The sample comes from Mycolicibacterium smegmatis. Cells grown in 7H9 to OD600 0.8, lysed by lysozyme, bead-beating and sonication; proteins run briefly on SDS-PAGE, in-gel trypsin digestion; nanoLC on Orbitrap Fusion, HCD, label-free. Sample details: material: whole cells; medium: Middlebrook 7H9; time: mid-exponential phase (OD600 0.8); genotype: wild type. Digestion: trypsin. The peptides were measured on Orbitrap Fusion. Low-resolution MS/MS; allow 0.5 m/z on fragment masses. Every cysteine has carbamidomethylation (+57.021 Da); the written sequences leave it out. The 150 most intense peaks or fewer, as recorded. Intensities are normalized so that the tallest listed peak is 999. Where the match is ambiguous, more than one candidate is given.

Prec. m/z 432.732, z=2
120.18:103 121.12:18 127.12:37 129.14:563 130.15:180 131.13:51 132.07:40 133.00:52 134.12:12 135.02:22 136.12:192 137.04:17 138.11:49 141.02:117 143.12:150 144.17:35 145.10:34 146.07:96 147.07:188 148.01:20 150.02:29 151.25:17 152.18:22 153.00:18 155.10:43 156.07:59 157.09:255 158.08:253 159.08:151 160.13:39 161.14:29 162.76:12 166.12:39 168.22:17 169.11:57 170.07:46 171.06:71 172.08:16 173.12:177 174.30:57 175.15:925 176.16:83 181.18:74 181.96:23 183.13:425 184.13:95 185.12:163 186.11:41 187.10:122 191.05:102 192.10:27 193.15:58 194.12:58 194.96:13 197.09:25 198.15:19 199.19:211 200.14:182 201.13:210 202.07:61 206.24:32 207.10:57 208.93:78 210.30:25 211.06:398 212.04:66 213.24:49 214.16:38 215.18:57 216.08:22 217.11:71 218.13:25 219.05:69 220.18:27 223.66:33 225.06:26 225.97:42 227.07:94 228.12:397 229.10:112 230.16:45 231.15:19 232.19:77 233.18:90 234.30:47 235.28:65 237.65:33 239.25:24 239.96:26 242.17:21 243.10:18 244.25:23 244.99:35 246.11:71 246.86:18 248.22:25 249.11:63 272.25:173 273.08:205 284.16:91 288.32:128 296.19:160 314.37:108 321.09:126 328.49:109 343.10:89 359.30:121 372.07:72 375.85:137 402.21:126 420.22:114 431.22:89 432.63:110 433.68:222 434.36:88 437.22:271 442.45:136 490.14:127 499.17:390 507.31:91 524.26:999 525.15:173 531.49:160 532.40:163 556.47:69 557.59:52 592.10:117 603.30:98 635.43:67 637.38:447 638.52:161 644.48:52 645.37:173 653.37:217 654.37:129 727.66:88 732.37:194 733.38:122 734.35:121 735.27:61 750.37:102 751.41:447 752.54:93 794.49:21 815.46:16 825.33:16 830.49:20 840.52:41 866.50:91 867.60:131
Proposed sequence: LNISFDR
Estimated confidence: 0.99
Close rivals: n/a
Elemental formula: C38H61N11O12
Theoretical neutral mass: 863.4501 Da
Matched intensity: 29%
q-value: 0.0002
From protein: Methionine--tRNA ligase (metG, I7FSA8)
Residues: 85-91
Protein's organism: Mycolicibacterium smegmatis
Order not shown by the fragments: F5-D6
Assignments:
- 120.18: F immonium
- 157.09: y1-H2O
- 175.15: y1
- 211.06: b2-NH3
- 228.12: b2
- 420.22: y3-NH3
- 437.22: y3
- 524.26: y4
- 525.15: y4 isotope
- 637.38: y5
- 638.52: y5 isotope
- 751.41: y6
- 752.54: y6 isotope